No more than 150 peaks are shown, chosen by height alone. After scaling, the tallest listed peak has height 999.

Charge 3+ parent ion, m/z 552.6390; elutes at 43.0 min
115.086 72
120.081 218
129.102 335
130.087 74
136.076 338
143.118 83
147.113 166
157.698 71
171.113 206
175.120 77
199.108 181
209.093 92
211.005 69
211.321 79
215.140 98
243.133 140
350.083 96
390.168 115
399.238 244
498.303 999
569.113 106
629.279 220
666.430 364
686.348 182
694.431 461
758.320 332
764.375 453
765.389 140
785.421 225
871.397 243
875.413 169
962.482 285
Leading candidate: RIEVPVPTPYEVEK (0.90)
Elemental formula: C76H122N18O23; Monoisotopic mass: 1654.8930 Da; Error: +1.3 ppm; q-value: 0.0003; Protein match: Titin-like (LOC103505019, A0A1S4E664); Taxon: Diaphorina citri; Order not shown by the fragments: R1-E3, P5-V6, P7-T8, P9-E13
Identified fragments: y_1-H2O at 129.10 | y_1-NH3 at 130.09 | imm(Y) at 136.08 | y_1 at 147.11 | int. PT-CO at 171.11 | int. PT at 199.11 | int. IE-CO at 215.14 | int. IE at 243.13 | int. PYE at 390.17 | b_3 at 399.24 | b_4 at 498.30 | a_6 at 666.43 | b_6 at 694.43 | y_6 at 764.38 | y_8 at 962.48

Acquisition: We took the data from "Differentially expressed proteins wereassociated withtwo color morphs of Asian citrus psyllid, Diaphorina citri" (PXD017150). Sample from Diaphorina citri. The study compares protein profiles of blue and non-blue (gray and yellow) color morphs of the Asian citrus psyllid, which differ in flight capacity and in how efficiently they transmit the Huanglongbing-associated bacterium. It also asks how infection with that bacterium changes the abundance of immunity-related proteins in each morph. Protease for the digest: trypsin. Instrument | Q Exactive.